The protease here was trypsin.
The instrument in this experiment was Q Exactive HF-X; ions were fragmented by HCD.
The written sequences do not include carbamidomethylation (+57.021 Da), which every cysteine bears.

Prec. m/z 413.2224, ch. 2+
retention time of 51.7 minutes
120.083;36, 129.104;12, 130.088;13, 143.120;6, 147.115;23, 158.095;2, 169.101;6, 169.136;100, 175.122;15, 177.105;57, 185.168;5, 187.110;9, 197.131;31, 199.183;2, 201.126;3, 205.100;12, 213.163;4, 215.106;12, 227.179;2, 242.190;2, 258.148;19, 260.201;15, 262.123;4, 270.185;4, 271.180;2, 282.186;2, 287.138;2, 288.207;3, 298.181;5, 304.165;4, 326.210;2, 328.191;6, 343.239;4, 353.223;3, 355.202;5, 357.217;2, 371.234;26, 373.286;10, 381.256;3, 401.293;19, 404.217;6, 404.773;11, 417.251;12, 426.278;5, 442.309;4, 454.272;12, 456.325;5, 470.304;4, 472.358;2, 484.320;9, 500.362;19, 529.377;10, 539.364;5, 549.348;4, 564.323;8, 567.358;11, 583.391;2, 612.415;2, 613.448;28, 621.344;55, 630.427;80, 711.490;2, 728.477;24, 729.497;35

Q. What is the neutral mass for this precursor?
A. First m/z − 1.00728, then × 2: 824.430 Da.

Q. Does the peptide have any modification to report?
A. No modifications to list.

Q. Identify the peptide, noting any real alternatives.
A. GFGFIER
Estimated confidence: very strong

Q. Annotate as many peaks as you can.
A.
m/z 120.083: imm. F
m/z 158.095: y1-NH3
m/z 175.122: y1
m/z 177.105: a2
m/z 205.100: b2
m/z 262.123: b3
m/z 287.138: y2-NH3
m/z 304.165: y2
m/z 404.217: parent-H2O 2+
m/z 417.251: y3
m/z 564.323: y4
m/z 621.344: y5

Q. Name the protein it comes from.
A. Cold-shock protein (MX635_05070, A0AAW8RCA1, Carnobacterium divergens), residues 14 to 20 (not unique: other genes encoding it, 3).

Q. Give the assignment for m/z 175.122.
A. The signal at m/z 175.122 is annotated y1: the last residue (R), charge 1+.